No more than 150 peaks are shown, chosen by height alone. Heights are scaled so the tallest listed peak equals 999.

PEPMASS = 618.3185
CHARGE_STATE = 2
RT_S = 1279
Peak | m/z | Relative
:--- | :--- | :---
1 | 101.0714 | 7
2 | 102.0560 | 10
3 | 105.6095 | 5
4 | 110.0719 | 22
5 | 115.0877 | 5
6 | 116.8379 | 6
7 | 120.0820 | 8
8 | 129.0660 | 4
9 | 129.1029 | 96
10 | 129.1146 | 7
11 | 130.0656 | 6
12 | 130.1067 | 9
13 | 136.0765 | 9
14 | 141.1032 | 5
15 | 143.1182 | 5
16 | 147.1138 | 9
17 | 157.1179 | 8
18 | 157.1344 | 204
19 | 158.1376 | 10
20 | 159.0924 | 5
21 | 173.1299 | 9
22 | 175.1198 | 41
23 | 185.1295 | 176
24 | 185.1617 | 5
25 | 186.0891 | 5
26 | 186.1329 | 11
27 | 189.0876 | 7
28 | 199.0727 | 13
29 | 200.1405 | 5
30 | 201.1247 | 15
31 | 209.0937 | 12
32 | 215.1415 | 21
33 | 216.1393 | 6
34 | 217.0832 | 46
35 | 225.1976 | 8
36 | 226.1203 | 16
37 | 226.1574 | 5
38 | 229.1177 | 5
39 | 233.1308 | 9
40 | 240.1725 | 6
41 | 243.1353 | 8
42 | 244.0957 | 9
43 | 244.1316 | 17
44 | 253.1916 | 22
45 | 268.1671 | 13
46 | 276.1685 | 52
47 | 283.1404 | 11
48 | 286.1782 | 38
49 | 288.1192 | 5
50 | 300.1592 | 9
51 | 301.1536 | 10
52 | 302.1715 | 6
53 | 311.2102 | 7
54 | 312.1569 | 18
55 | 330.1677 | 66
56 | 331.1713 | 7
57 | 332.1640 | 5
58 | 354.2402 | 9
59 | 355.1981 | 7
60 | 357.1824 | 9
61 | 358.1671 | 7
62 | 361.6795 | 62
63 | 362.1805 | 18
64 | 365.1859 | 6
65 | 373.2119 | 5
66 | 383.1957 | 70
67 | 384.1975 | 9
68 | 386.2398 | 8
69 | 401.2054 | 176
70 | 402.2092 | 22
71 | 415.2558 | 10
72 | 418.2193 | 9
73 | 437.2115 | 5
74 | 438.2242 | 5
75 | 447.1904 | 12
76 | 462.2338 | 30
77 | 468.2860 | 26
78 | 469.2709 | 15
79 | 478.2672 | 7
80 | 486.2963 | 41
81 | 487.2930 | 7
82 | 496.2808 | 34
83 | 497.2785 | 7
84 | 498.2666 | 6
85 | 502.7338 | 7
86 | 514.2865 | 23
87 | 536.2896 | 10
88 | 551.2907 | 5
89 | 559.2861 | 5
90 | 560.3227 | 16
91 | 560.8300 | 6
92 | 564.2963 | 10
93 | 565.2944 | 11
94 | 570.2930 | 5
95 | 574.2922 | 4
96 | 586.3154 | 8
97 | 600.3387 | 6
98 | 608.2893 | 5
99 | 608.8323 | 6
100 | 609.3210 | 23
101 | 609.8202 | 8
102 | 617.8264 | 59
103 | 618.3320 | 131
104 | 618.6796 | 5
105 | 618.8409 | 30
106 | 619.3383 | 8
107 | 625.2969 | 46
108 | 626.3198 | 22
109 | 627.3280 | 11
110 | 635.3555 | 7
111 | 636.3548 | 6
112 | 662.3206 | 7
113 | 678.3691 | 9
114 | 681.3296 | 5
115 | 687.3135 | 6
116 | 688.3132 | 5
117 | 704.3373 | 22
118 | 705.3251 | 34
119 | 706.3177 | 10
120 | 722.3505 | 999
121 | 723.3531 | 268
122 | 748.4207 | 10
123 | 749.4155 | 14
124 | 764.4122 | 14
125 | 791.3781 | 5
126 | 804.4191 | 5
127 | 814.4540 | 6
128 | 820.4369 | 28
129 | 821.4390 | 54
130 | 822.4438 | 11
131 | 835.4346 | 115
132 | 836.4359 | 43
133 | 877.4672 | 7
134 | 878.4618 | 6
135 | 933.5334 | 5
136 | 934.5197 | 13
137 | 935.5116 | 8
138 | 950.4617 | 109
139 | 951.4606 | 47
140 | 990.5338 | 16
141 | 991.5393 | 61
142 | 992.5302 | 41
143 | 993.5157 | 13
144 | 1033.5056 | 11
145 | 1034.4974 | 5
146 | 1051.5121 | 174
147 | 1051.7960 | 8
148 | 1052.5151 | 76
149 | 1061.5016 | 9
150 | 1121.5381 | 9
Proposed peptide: ALTDIPYGETR 0.99
Modifications: none; Protein: Methylated-DNA--protein-cysteine methyltransferase (DEACI_1070, A0A8S0XVN8); Measured neutral mass: 1234.622 Da; Order not shown by the fragments: A1-L2, G8-E9
Annotation:
m/z 102.06: immonium E
m/z 129.11: immonium R
m/z 136.08: immonium Y
m/z 157.13: a2
m/z 158.14: a2 M+1
m/z 175.12: y1
m/z 185.13: b2
m/z 186.13: b2 M+1
m/z 189.09: internal-TD-CO
m/z 199.07: internal-TD-H2O
m/z 201.12: internal-DI-CO
m/z 215.14: internal-LT
m/z 217.08: internal-TD
m/z 229.12: internal-DI
m/z 268.17: b3-H2O
m/z 276.17: y2
m/z 286.18: b3
m/z 288.12: internal-GET
m/z 312.16: internal-LTD-H2O
m/z 330.17: internal-LTD
m/z 331.17: internal-LTD M+1
m/z 361.68: y6(2+)
m/z 362.18: y6(2+) M+1
m/z 373.21: a4
m/z 383.20: b4-H2O
m/z 384.20: b4-H2O M+1
m/z 401.21: b4
m/z 402.21: b4 M+1
m/z 418.22: y7(2+)
m/z 447.19: internal-PYGE
m/z 462.23: y4
m/z 486.30: a5
m/z 496.28: b5-H2O
m/z 514.29: b5
m/z 574.29: y10-NH3(2+)
m/z 609.32: precursor-H2O(2+)
m/z 609.82: precursor-H2O(2+) M+1
m/z 625.30: y5
m/z 704.34: y6-H2O
m/z 705.33: y6-NH3
m/z 722.35: y6
m/z 723.35: y6 M+1
m/z 835.43: y7
m/z 836.44: y7 M+1
m/z 950.46: y8
m/z 951.46: y8 M+1
m/z 1033.51: y9-H2O
m/z 1051.51: y9
m/z 1052.52: y9 M+1
Looks chimeric with: DKGIGQVVFDR [z=2] - b2 244.13, b3 301.15, y4 536.29, y5 635.36, y7 820.44

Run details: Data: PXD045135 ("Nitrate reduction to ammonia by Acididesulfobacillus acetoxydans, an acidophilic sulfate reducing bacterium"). Sample species: Acididesulfobacillus acetoxydans. Sample conditions: strain: DSM 29876; material: cells; medium: anoxic basal medium with glycerol and yeast extract; time: mid-exponential phase; treatment: sulfate as electron acceptor (20 mM sulfate). Digestion was done with trypsin. The peptide ions were fragmented by HCD; the mass spectrometer was Orbitrap Exploris 480.